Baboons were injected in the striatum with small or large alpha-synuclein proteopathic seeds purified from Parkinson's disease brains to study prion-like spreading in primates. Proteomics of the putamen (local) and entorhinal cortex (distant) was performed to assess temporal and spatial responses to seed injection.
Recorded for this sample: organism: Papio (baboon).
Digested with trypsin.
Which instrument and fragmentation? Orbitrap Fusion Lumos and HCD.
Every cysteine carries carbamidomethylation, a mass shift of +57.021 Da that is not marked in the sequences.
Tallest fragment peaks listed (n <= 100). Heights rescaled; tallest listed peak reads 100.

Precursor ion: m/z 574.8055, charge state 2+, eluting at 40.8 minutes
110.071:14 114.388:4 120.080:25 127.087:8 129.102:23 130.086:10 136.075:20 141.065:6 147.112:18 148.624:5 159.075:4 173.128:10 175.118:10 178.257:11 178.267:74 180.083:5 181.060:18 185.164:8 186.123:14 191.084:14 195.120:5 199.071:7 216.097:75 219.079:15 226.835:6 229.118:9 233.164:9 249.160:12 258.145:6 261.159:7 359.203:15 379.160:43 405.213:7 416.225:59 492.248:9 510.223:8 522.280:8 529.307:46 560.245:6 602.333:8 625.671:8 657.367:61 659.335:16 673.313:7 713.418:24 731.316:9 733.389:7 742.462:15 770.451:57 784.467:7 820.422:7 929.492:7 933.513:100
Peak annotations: 175.118 [y1], 359.203 [y3], 416.225 [y4], 529.307 [y5], 657.367 [y6], 770.451 [y7], 933.513 [y8], 216.097 [b2], 379.160 [b3], 492.248 [b4], 733.389 [b6], 522.280 [y9-H2O^2], 199.071 [b2-NH3], 405.213 [internal QYL], 136.075 [imm(Y)]
Top hit: SQYLQLGPSR 99%
Chemical formula: C50H81N15O16
Calculated mass: 1147.5986 Da
Error: -1.8 ppm
Bond coverage: 7 of 9
Source protein: CREB regulated transcription coactivator 1 (CRTC1, A0A2I3N8D3)
Observed mass: 1147.596 Da
Order not shown by the fragments: S1-Q2, P8-S9